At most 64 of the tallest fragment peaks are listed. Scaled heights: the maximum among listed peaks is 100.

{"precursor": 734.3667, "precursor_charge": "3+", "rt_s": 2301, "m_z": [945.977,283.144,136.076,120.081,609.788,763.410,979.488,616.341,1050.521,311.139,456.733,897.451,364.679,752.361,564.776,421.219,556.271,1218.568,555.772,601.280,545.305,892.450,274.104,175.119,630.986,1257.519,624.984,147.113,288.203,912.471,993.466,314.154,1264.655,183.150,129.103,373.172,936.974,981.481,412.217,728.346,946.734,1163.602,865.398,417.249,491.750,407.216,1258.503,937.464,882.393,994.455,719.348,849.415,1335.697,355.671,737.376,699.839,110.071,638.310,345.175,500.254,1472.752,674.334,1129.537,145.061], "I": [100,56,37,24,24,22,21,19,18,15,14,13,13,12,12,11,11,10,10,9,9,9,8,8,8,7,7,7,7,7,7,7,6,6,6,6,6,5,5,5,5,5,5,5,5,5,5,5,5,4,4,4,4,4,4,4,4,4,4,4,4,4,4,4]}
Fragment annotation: 945.977 y17²⁺, 283.144 a2, 136.076 immonium Y, 120.081 immonium F, 763.410 y6, 979.488 y8, 616.341 y5, 1050.521 y9, 311.139 b2, 897.451 y16²⁺, 545.305 y4, 892.450 y7, 175.119 y1, 630.986 y17³⁺, 288.203 y2, 1264.655 y11, 936.974 y17-H2O²⁺, 1163.602 y10, 417.249 y3, 937.464 y17-NH3²⁺, 1335.697 y12, 110.071 immonium H, 1472.752 y13
Proposed peptides:
1. YFPPSHHATLASEFAQELR, 99%
Precursor mass error: +3.7 ppm
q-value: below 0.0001

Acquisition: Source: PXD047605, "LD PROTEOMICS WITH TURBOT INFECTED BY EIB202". Derived from Scophthalmus maximus. Conditions of this sample: material: liver lipid droplets; time: 48 hours post-injection; treatment: PBS injection (control). The proteins were cleaved with trypsin. Spectra were acquired by HCD fragmentation; the instrument was Q Exactive HF.